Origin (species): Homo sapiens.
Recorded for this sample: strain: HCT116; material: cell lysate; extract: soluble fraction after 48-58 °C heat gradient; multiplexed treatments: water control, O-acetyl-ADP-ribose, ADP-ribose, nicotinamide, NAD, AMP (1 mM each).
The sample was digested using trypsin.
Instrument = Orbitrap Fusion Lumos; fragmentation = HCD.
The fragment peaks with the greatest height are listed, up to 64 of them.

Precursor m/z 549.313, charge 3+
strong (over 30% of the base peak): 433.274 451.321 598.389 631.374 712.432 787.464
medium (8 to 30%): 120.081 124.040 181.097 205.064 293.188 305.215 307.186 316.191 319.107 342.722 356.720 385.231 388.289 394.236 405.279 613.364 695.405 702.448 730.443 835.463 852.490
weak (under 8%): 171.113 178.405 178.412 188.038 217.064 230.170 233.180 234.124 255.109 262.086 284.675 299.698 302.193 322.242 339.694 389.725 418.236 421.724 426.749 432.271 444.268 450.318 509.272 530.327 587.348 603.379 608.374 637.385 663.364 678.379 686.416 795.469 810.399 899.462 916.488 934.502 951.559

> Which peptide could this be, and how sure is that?
[TMTpro]-QPTVGM[Oxidation]NFK[TMTpro]
Estimated confidence: high, 99%
Runners-up: none close

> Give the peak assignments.
- 433.274: b1+
- 451.321: y1+
- 631.374: b3+
- 712.432: y3+
- 598.389: y2+
- 787.464: b5+
- 730.443: b4+
- 613.364: b3-H2O+
- 695.405: y3-NH3+
- 356.720: y3++
- 305.215: tag ion
- 852.490: y5-CH4SO+
- 702.448: a4+
- 405.279: a1+
- 120.081: F immonium
- 319.107: int GM[Oxidation]N
- 205.064: int GM[Oxidation]
- 916.488: y5+
- 603.379: a3+
- 899.462: y5-NH3+
- 262.086: int M[Oxidation]N
- 934.502: b6+
- 795.469: y4-CH4SO+
- 530.327: b2+
- 421.724: y4-NH3++
- 951.559: y6-CH4SO+
- 299.698: y2++